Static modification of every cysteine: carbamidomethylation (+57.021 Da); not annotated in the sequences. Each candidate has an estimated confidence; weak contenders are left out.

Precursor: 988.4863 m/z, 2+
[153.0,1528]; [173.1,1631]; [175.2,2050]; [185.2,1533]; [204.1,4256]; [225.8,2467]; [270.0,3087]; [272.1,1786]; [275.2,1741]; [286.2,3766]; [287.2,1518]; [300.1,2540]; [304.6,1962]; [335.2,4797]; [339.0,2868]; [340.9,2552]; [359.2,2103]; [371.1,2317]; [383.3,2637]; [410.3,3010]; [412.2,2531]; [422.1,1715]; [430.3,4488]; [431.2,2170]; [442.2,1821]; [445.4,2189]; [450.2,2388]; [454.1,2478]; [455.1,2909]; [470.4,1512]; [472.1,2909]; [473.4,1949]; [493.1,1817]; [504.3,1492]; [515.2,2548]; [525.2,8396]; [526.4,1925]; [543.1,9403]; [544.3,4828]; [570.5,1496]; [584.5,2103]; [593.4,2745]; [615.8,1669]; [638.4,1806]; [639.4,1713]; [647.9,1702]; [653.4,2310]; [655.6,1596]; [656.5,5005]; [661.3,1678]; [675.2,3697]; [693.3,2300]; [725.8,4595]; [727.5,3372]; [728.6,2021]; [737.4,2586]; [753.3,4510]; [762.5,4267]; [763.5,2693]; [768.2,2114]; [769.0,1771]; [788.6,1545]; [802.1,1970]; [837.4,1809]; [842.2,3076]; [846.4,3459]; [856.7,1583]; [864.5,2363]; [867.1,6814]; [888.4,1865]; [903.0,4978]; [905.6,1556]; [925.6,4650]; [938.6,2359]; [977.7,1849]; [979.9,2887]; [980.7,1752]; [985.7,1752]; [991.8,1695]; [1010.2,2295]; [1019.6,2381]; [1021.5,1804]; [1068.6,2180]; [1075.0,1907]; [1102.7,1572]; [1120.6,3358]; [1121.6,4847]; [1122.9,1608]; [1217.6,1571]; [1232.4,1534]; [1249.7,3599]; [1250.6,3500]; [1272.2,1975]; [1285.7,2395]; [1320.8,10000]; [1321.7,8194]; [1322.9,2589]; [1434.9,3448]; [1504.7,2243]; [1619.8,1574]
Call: TAIADAIAETGAESPKDMGK
Match confidence: high
Modified residues: none
Elemental formula: C82H138N22O32S
Matched intensity: 41%
Order taken from the database: T1-A2, G11-E13, P15-K16, G19-K20
Peak identities: 173.1 (b2) | 204.1 (y2) | 286.2 (b3) | 335.2 (y3) | 450.2 (y4) | 472.1 (b5) | 515.2 (a6) | 525.2 (b6-18) | 526.4 (b6-18 isotope) | 543.1 (b6) | 638.4 (b7-18) | 656.5 (b7) | 675.2 (y6) | 727.5 (b8) | 728.6 (b8 isotope) | 753.3 (y15^2+) | 762.5 (y7) | 763.5 (y7 isotope) | 846.4 (y17^2+) | 856.7 (b9) | 979.9 (precursor-18^2+) | 1019.6 (y10) | 1102.7 (y11-18) | 1120.6 (y11) | 1249.7 (y12) | 1250.6 (y12 isotope) | 1320.8 (y13) | 1321.7 (y13 isotope) | 1504.7 (y15) | 1619.8 (y16)

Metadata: Sampled organism(s): Methylorubrum extorquens PA1. Sample details: strain: PA1; material: bacterial cells; setting: in planta (Arabidopsis thaliana phyllosphere). Digestion was done with trypsin. Recorded with HCD fragmentation (instrument: Orbitrap Fusion). Expect fragment mass errors of up to 0.5 m/z.